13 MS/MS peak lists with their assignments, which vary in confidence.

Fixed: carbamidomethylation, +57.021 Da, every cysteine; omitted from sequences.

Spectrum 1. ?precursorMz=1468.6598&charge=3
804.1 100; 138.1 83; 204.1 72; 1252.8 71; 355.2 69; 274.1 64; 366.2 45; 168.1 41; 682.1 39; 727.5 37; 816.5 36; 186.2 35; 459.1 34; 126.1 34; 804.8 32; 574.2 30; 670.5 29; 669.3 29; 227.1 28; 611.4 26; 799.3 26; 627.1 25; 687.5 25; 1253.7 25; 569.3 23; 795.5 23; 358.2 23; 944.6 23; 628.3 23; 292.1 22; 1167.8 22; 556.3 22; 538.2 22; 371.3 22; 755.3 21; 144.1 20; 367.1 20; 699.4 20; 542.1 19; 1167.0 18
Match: not identified
Measured neutral mass: 4402.958 Da

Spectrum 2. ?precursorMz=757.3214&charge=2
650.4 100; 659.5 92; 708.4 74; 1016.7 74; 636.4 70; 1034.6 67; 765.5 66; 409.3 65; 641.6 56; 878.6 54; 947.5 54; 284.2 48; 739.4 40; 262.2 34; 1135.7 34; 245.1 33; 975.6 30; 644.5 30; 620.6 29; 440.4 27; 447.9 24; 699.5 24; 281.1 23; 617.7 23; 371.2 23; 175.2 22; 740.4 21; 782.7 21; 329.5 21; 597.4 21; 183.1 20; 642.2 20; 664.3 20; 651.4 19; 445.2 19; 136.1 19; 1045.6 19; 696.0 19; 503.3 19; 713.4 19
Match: S(+79.97)LTSS(+79.97)LENIFSR
How sure: near certain
Modified residues: phosphorylation on S1 and phosphorylation on S5; Error: +1.3 ppm; Measured neutral mass: 1512.628 Da
Peak labels: 708.4: prec-H3PO4^2, 636.4: y_5, 1034.6: y_9-H3PO4, 765.5: y_6, 409.3: y_3, 878.6: y_7, 947.5: y_8-H3PO4, 284.2: b_3-H3PO4, 262.2: y_2, 1135.7: y_10-H3PO4, 281.1: b_2, 371.2: b_4-H3PO4, 175.2: y_1, 183.1: b_2-H3PO4, 1045.6: y_8

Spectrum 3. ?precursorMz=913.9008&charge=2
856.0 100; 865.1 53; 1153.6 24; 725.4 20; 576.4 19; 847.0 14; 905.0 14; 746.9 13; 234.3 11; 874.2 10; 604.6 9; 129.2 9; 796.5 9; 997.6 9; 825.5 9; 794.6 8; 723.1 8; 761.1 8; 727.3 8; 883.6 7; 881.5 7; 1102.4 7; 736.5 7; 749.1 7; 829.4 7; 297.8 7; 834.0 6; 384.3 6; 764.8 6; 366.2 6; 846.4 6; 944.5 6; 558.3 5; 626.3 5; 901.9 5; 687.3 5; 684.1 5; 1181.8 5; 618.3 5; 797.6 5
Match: not identified
Measured neutral mass: 1825.787 Da

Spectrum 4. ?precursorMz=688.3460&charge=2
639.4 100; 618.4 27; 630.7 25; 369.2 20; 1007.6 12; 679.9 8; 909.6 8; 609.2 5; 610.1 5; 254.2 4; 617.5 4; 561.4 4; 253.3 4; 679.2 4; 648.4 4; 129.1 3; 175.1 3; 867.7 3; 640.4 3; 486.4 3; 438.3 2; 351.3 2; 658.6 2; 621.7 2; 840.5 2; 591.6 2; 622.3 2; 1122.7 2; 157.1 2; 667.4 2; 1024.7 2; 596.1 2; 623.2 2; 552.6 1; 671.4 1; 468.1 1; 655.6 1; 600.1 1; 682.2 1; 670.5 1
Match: unidentified
Measured neutral mass: 1374.677 Da

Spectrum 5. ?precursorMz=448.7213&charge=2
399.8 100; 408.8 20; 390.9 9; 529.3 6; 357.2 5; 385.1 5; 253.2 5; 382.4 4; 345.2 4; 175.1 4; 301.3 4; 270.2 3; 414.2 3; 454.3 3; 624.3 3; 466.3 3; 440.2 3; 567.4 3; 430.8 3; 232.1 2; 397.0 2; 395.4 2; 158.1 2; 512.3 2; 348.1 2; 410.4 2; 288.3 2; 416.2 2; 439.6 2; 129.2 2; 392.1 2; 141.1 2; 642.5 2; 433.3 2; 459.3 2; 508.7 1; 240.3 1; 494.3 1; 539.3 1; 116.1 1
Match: unassigned
Measured neutral mass: 895.428 Da

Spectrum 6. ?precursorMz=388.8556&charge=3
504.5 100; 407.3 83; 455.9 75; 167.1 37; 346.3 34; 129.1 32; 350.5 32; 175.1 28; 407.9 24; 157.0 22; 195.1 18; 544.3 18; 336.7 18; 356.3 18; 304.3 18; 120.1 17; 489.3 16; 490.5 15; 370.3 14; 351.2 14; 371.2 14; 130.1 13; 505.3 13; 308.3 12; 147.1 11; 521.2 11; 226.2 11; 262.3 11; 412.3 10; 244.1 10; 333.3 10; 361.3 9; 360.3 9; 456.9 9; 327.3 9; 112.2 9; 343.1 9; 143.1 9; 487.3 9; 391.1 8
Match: SS(+79.97)PLRGPGASR
How sure: very likely
Next best: S(+79.97)SPLRGPGASR, long shot
Modified residues: phosphorylation on S2; Error: +0.1 ppm; Measured neutral mass: 1163.545 Da
Peak labels (first sequence): 407.3: y_8^2, 455.9: y_9^2, 167.1: y_3^2, 350.5: y_7^2, 175.1: y_1, 157.0: b_2-H3PO4 or y_1-H2O, 544.3: y_6, 356.3: prec-H3PO4^3, 262.3: y_2 or b_5-H3PO4^2, 244.1: y_5^2 or y_2-H2O, 333.3: y_3, 487.3: y_5

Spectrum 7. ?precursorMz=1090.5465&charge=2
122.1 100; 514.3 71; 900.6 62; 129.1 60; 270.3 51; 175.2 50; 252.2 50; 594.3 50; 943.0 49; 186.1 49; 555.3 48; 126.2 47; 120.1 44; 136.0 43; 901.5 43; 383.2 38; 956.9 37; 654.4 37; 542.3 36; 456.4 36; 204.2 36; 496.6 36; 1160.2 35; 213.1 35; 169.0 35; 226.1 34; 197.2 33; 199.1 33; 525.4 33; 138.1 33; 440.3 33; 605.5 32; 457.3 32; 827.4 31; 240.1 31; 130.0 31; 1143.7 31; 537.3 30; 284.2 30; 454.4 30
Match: no reliable match
Measured neutral mass: 2179.078 Da

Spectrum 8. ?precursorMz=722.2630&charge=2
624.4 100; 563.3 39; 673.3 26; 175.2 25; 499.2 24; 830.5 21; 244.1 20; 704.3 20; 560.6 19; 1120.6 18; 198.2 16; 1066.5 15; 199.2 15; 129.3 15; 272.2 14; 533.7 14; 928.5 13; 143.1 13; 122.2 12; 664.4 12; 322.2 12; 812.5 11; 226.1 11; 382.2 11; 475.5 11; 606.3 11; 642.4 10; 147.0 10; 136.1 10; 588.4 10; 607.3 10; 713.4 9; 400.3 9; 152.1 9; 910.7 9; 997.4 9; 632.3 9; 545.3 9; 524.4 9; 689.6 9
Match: SSSSS(+79.97)PTS(+79.97)PGSFR
How sure: very likely
Modified residues: phosphorylation on S5 and phosphorylation on S8; Error: -0.1 ppm; Measured neutral mass: 1442.511 Da
Peak labels: 563.3: y_5, 673.3: prec-H3PO4^2, 175.2: y_1 or b_2, 499.2: b_5-NH3 or y_9-H3PO4^2, 830.5: y_8-H3PO4, 244.1: b_3-H2O, 928.5: y_8, 322.2: y_2, 147.0: a_2, 713.4: prec-H2O^2, 997.4: y_9-H3PO4, 545.3: y_5-H2O

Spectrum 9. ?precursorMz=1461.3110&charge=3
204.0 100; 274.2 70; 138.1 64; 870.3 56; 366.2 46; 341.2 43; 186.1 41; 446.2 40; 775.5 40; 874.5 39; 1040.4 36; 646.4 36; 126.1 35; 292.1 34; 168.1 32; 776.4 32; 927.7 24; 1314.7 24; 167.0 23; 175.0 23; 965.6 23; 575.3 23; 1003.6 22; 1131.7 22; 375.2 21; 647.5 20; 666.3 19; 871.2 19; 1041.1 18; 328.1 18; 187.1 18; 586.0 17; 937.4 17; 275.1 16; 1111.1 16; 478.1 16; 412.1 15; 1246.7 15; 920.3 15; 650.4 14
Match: no peptide assigned
Measured neutral mass: 4380.911 Da

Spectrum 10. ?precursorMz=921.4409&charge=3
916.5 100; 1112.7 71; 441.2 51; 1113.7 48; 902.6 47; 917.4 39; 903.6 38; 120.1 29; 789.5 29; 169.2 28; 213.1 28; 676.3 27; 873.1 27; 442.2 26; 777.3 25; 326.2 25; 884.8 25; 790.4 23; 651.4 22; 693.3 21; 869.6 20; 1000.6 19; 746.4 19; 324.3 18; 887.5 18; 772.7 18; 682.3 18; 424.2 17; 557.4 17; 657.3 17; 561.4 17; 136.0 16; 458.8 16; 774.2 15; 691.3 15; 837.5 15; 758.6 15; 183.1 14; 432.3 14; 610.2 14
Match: not identified
Measured neutral mass: 2761.301 Da

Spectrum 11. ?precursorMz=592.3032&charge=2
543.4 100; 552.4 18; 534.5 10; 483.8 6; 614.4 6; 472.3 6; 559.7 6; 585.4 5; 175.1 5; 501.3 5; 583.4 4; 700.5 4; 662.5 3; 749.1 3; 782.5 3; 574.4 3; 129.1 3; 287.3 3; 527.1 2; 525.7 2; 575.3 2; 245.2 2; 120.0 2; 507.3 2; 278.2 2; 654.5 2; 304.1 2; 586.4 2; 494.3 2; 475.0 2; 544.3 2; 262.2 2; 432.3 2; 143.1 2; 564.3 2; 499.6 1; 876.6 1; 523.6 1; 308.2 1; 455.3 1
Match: unknown
Measured neutral mass: 1182.592 Da

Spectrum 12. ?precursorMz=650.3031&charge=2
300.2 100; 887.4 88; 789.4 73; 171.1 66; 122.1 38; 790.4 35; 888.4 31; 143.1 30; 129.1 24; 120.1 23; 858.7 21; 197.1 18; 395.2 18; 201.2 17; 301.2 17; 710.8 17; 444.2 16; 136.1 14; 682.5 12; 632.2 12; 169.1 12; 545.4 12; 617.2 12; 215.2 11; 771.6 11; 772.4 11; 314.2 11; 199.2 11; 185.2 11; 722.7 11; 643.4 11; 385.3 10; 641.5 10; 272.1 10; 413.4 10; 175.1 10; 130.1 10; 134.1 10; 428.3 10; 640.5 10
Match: VAEIPFNS(+79.97)TNK
How sure: toss-up
Next best: VAEIPFNST(+79.97)NK, toss-up
Measured neutral mass: 1298.592 Da
Peak labels (first sequence): 300.2: b_3, 887.4: y_7, 789.4: y_7-H3PO4, 171.1: b_2, 888.4: y_7+i, 143.1: a_2, 129.1: y_1-H2O, 120.1: imm(F), 395.2: b_4-H2O, 444.2: y_7^2, 545.4: y_5-H3PO4, 771.6: b_7, 643.4: y_5, 385.3: a_4, 641.5: prec-H2O^2, 272.1: a_3, 413.4: b_4

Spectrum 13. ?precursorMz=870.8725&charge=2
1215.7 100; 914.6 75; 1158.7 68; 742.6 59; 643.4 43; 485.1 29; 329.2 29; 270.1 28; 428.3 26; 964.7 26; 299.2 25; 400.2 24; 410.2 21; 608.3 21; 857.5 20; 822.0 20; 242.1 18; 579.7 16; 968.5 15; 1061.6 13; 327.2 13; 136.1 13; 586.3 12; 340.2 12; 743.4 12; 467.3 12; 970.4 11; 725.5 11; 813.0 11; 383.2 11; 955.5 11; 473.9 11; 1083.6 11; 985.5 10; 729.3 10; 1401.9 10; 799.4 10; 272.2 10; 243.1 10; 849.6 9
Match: S(+79.97)ATGEGPFGDVGWAGPR
How sure: likely
Next best: SAT(+79.97)GEGPFGDVGWAGPR, long shot
Measured neutral mass: 1739.730 Da
Peak labels (first sequence): 1215.7: y_12, 914.6: y_9, 1158.7: y_11, 742.6: y_7, 643.4: y_6, 329.2: y_3, 428.3: b_5-H3PO4, 299.2: b_4-H3PO4, 400.2: y_4, 608.3: y_12^2, 857.5: y_8, 822.0: prec-H3PO4^2, 242.1: b_3-H3PO4, 1061.6: y_10, 586.3: y_5, 340.2: b_3, 743.4: y_7+i, 725.5: y_7-NH3, 383.2: y_4-NH3, 729.3: b_8-H3PO4, 1401.9: y_14, 799.4: a_8, 272.2: y_2

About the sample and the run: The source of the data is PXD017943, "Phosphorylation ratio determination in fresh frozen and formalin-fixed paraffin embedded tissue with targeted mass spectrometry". Sample organism: Homo sapiens. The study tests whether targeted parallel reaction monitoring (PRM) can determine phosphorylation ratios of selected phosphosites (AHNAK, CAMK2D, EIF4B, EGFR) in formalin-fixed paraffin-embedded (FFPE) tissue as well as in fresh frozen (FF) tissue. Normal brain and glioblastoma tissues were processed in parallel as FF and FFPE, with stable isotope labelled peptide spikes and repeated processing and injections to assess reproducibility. Spectra from Orbitrap Fusion Lumos. Fragment m/z values are accurate only to about 0.5.